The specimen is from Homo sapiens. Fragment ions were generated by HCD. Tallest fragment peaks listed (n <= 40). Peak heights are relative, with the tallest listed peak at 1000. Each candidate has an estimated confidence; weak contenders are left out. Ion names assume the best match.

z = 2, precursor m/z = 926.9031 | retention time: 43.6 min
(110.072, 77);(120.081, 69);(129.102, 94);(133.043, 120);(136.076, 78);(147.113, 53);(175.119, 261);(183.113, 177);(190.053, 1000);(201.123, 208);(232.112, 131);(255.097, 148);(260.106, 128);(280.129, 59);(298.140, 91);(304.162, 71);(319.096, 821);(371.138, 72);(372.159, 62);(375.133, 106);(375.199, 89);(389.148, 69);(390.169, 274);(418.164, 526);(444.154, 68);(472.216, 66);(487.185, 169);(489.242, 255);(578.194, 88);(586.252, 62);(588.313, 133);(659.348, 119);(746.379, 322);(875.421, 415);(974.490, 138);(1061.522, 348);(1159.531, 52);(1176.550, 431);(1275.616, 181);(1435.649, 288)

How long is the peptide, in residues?
The peptide is 16 residues long.

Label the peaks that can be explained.
imm(C(cam)) 133.04, y(1) 175.12, b(1) 190.05, int(VC[+57.0215]-CO) 232.11, b(2)-CH4SO 255.10, int(VC[+57.0215]) 260.11, y(2) 304.16, b(2) 319.10, int(EVC[+57.0215]-H2O) 371.14, int(C[+57.0215]VD) 375.13, y(3) 375.20, int(EVC[+57.0215]) 389.15, a(3) 390.17, b(3) 418.16, y(4)-NH3 472.22, y(4) 489.24, b(4) 578.19, y(5) 588.31, y(6) 659.35, y(7) 746.38, y(8) 875.42, y(9) 974.49, y(10) 1061.52, y(11)-NH3 1159.53, y(11) 1176.55, y(12) 1275.62, y(13) 1435.65

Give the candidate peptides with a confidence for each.
[+42.0106]-M[+15.9949]EVC[+57.0215]VDSVESAVNAER
Chance of being right: 99%

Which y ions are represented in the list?
y1, y2, y3, y4, y5, y6, y7, y8, y9, y10, y11, y12 and y13.

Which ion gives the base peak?
The m/z 190.053 peak is b(1), meaning the first residue (M), charge 1+.

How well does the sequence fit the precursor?
Against the calculated m/z of 926.9062, the error is -3.4 ppm.

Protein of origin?
Copper homeostasis protein cutC homolog (CUTC, Q9NTM9), residues 28 to 43.